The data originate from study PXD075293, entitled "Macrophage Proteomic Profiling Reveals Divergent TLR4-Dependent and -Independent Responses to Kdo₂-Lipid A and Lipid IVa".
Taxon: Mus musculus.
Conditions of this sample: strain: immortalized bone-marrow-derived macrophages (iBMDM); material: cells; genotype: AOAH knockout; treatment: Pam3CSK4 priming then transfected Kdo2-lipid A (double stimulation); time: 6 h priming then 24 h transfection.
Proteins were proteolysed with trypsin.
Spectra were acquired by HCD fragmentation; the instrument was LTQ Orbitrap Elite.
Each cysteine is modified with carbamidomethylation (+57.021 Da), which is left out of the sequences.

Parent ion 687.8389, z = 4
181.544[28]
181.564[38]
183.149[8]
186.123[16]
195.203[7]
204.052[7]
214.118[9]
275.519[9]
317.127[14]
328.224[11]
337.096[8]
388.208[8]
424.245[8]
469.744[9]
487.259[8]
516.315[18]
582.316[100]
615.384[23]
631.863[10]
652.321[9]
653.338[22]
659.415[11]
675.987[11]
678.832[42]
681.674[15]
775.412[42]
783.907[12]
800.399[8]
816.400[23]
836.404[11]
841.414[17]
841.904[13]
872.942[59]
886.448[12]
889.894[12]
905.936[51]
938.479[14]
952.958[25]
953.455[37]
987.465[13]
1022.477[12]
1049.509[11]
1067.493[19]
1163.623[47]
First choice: KRGFEVVYM(+15.99)TEPIDEYCVQQLK, high, 90%
Modified residues: oxidation on M9 | Molecular formula: C122H190N30O38S2 | Calculated mass: 2747.3299 Da | Error: -1.2 ppm | Explained intensity: 37% | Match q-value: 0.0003 | From protein: Heat shock protein HSP 90-beta (Hsp90ab1, P11499) | Position in protein: 505-526 | Observed mass: 2747.326 Da | Order not fixed by the main ion series: K1-E11, P12-I13, Q19-K22
Assigned peaks:
  388.208 y6++
  469.744 y7++
  516.315 y4
  615.384 y5
  678.832 b11++
  775.412 y6
  783.907 b13++
  841.414 b14++
  905.936 b15++
  938.479 y7
  987.465 b16++
  1049.509 y8-H2O
  1067.493 b17++
  1163.623 b10-CH4SO